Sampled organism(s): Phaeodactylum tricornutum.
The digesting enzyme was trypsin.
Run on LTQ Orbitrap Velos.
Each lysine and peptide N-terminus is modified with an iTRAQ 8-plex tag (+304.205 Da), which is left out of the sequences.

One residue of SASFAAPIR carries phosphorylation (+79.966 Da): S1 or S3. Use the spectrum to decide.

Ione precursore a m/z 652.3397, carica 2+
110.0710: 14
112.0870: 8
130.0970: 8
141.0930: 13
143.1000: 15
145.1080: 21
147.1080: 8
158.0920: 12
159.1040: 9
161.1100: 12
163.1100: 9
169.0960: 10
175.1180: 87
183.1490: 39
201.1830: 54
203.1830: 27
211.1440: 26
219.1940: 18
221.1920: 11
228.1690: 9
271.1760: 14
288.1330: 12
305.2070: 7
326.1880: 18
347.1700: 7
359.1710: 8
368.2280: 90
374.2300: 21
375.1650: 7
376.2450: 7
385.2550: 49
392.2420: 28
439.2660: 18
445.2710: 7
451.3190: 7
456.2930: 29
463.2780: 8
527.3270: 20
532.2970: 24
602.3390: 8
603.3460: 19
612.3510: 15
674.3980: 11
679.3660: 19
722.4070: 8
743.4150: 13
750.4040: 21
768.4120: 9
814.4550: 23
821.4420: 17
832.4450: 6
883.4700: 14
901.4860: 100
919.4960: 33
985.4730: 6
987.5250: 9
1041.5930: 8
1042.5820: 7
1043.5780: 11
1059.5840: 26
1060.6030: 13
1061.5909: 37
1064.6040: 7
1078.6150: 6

Site = S3; peptide = SAS[Phospho]FAAPIR. A modification at S3 accounts for b1+ at 392.2420 and b2+ at 463.2780, whereas one at S1 does not.

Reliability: 99%
Peaks accounted for:
y1+ 175.1180
y3+ 385.2550
y4+ 456.2930
y5+ 527.3270
y6+ 674.3980
b1+ 392.2420
b2+ 463.2780
y1-NH3+ 158.0920
y2-NH3+ 271.1760
y3-NH3+ 368.2280
y4-NH3+ 439.2660
y7-H3PO4+ 743.4150
y8-H3PO4+ 814.4550
b2-H2O+ 445.2710
b3-H3PO4+ 532.2970
b4-H3PO4+ 679.3660
b5-H3PO4+ 750.4040
b6-H3PO4+ 821.4420
precursor-H3PO4++ 603.3460
AP internal 169.0960
PI-CO internal 183.1490
PI internal 211.1440
imm(R-NH3) 112.0870